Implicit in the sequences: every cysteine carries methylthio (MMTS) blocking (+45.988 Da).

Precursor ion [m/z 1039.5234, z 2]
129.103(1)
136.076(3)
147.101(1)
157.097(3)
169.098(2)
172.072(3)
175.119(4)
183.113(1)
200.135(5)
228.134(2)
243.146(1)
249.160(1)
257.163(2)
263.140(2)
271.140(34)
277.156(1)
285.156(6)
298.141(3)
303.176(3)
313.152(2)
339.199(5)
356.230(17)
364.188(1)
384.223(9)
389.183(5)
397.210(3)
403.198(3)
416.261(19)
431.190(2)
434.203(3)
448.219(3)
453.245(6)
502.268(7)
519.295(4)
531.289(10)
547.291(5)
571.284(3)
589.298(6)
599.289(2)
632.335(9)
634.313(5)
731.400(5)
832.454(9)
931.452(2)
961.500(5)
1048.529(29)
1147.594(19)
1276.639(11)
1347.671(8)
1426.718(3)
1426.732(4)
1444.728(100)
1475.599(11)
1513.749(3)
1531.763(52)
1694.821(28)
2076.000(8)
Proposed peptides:
#1 VGNIYSPAEVSETVTN(+0.98)IQR | 0.99
Molecular formula: C89H144N24O33
Calculated monoisotopic mass: 2077.0328 Da
Mass error: -0.2 ppm
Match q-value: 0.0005
Source protein: Vitellogenin (EOD39_12989, A0A662YPP2)
Location: 112-130
Observed mass: 2077.032 Da
Stretches of unproven order: V1-G2
Annotation: a2 = 129.103, Imm-Y = 136.076, b2 = 157.097, PA internal = 169.098, GN internal = 172.072, y1 = 175.119, NI internal = 228.134, a3 = 243.146, IY-28 internal = 249.160, b3 = 271.140, IY internal = 277.156, GNI internal = 285.156, PAE internal = 298.141, y2 = 303.176, a4 = 356.230, IYS internal = 364.188, b4 = 384.223, PAEV internal = 397.210, y3 = 416.261, GNIY internal = 448.219, a5 = 519.295, y4 = 531.289, b5 = 547.291, y5 = 632.335, b6 = 634.313, y6 = 731.400, y7 = 832.454, b9 = 931.452, y8 = 961.500, y9 = 1048.529, y10 = 1147.594, y11 = 1276.639, y12 = 1347.671, y13-18 = 1426.718, y13 = 1444.728, y14-18 = 1513.749, y14 = 1531.763, y15 = 1694.821

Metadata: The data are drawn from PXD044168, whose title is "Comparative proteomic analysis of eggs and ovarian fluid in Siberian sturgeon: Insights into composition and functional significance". Taxonomy: Acipenser baerii. Digest: trypsin. Spectrometer: Orbitrap Exploris 480.